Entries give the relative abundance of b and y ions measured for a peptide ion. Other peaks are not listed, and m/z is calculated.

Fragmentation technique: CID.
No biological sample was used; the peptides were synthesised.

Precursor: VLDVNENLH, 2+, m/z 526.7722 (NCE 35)
156.077 2 y1
213.160 26 b2
269.161 3 y2
328.187 16 b3
363.182 4 y6++
383.204 11 y3
420.696 3 y7++
427.255 14 b4
477.238 18 y8++
512.246 10 y4
626.289 45 y5
670.341 4 b6
725.358 22 y6
840.385 100 y7
897.468 3 b8
953.469 3 y8

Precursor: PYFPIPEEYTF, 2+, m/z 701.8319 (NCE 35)
261.123 6 b2
267.134 1 y2
408.192 6 b3
430.197 1 y3
505.245 2 b4
559.240 2 y4
618.329 100 b5
688.282 3 y5
715.381 5 b6
785.335 82 y6
844.424 3 b7
973.467 3 b8
995.472 6 y8
1136.530 3 b9
1142.540 4 y9
1237.578 6 b10

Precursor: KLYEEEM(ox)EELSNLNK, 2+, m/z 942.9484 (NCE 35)
374.240 18 y3
405.250 18 b3
488.283 36 y4
534.292 18 b4
575.315 100 y5
663.335 27 b5
688.399 73 y6
792.377 45 b6
812.874 36 b13++
817.441 64 y7
822.359 18 y13++
869.896 9 b14++
878.901 9 y14++
1068.455 36 b8
1093.519 55 y9
1197.498 64 b9
1222.562 55 y10
1310.582 82 b10
1351.605 64 y11
1397.614 36 b11
1480.647 36 y12
1511.657 27 b12
1624.741 45 b13
1643.710 36 y13
1738.784 18 b14
1756.795 18 y14

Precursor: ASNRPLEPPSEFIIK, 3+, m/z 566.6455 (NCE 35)
384.704 16 b7++
417.242 1 y7++
433.230 8 b8++
465.768 100 y8++
635.358 2 y11++
639.357 2 b6
768.400 42 b7
770.430 5 y13++
833.477 7 y7
930.529 9 y8

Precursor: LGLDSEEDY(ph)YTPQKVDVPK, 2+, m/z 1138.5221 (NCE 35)
343.234 6 y3
399.224 2 b4
458.261 10 y4
557.329 12 y5
587.827 1 y10++
615.298 3 b6
685.424 7 y6
709.342 2 y11++
744.341 3 b7
766.855 2 y12++
813.483 3 y7
831.377 3 y13++
859.368 10 b8
860.361 7 b14++
910.536 100 y8
939.414 49 y15++
967.409 10 b16++
996.927 12 y16++
1011.583 23 y9
1016.943 12 b17++
1053.469 17 y17++
1065.469 24 b18++
1081.980 7 y18++
1102.398 22 b9
1174.647 19 y10
1265.461 14 b10
1366.509 25 b11
1417.676 21 y11
1463.561 1 b12
1532.703 10 y12
1591.620 8 b13
1661.746 4 y13
1719.715 6 b14
1818.783 10 b15
1877.820 1 y15
1933.810 40 b16
1992.847 1 y16

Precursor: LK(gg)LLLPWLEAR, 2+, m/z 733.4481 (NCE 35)
246.156 6 y2
337.685 2 y5++
356.229 12 b2
375.199 5 y3
442.753 1 y7++
469.313 18 b3
488.283 3 y4
499.295 1 y8++
546.352 1 b8++
555.837 4 y9++
582.397 28 b4
610.874 10 b9++
646.392 7 b10++
674.362 4 y5
676.906 86 y10++
695.481 76 b5
771.415 100 y6
792.534 2 b6
884.499 42 y7
978.614 11 b7
997.583 30 y8
1091.698 3 b8
1110.667 52 y9
1220.740 4 b9
1291.777 5 b10

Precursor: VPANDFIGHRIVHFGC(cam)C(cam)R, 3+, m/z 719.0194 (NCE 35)
418.668 9 y6++
476.238 6 b9++
497.235 12 b5
524.744 3 y8++
552.202 9 y4
554.288 9 b10++
602.795 12 y9++
610.830 22 b11++
644.304 9 b6
660.365 19 b12++
671.324 19 y10++
699.270 28 y5
699.835 66 y11++
728.894 6 b13++
756.377 25 y12++
757.388 12 b7
802.428 9 b14++
829.911 62 y13++
830.939 22 b15++
836.329 25 y6
887.425 31 y14++
910.954 6 b16++
935.397 12 y7
944.446 69 y15++
951.468 6 b9
979.965 100 y16++
990.970 3 b17++
1028.491 44 y17++
1319.722 3 b12

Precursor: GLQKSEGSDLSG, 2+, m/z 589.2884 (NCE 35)
171.113 3 b2
276.155 6 y3
299.171 12 b3
391.182 11 y4
427.266 7 b4
451.714 2 b9++
478.214 13 y5
504.236 46 y10++
508.256 52 b10++
514.298 10 b5
535.236 46 y6
551.772 100 b11++
643.341 54 b6
664.278 6 y7
700.362 11 b7
751.310 20 y8
787.394 16 b8
879.405 14 y9
902.421 29 b9
1007.464 8 y10
1015.505 70 b10